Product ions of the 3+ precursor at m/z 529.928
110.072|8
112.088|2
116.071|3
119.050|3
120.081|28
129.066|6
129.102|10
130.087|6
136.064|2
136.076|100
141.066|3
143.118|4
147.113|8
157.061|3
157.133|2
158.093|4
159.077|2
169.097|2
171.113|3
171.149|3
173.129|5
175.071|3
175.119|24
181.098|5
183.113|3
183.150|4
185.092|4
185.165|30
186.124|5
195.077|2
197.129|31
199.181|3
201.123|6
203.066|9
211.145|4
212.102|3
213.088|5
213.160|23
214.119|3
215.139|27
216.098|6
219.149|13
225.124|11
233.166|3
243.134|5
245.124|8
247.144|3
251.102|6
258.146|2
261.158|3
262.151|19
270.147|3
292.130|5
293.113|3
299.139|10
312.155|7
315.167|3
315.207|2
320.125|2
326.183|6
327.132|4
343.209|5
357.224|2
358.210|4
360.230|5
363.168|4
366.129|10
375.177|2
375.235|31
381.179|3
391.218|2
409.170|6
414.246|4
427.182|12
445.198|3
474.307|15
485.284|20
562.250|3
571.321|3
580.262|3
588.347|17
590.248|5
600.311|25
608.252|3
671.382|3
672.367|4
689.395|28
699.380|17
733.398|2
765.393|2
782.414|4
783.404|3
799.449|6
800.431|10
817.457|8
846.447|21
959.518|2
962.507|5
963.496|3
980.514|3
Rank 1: ELSDYYQTNVISR - 99%
Mods: none; Elemental formula: C69H106N18O25; Calculated monoisotopic mass: 1586.7577 Da; Matched intensity: 60%; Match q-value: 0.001; Protein's organism: Caenorhabditis elegans; Measured neutral mass: 1586.762 Da
Labelled peaks: imm(R-NH3) at 112.088; imm(Y) at 136.076; y1-NH3 at 158.093; int LS-CO at 173.129; int SD-CO at 175.071; y1 at 175.119; int LS-H2O at 183.113; int VI-CO at 185.165; int NV-CO at 186.124; int LS at 201.123; int SD at 203.066; int VI at 213.160; int NV at 214.119; a2 at 215.139; int TN at 216.098; b2-H2O at 225.124; b2 at 243.134; y2-NH3 at 245.124; y2 at 262.151; int YQ at 292.130; int YY-CO at 299.139; b3-H2O at 312.155; int TNV at 315.167; int YY at 327.132; y3-H2O at 357.224; y3-NH3 at 358.210; int SDY at 366.129; y3 at 375.235; b4-H2O at 427.182; b4 at 445.198; y4 at 474.307; y5-NH3 at 571.321; a5 at 580.262; y5 at 588.347; b5-H2O at 590.248; b5 at 608.252; y6-H2O at 671.382; y6-NH3 at 672.367; y6 at 689.395; y7-H2O at 799.449; y7-NH3 at 800.431; y7 at 817.457; y8-H2O at 962.507; y8-NH3 at 963.496; y8 at 980.514

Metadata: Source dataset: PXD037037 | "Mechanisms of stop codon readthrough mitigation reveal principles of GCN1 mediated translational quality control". Species in the dataset: Caenorhabditis elegans and Homo sapiens. The digest was prepared with trypsin. Mass spectrometer: Q Exactive HF. Fragmentation method: HCD.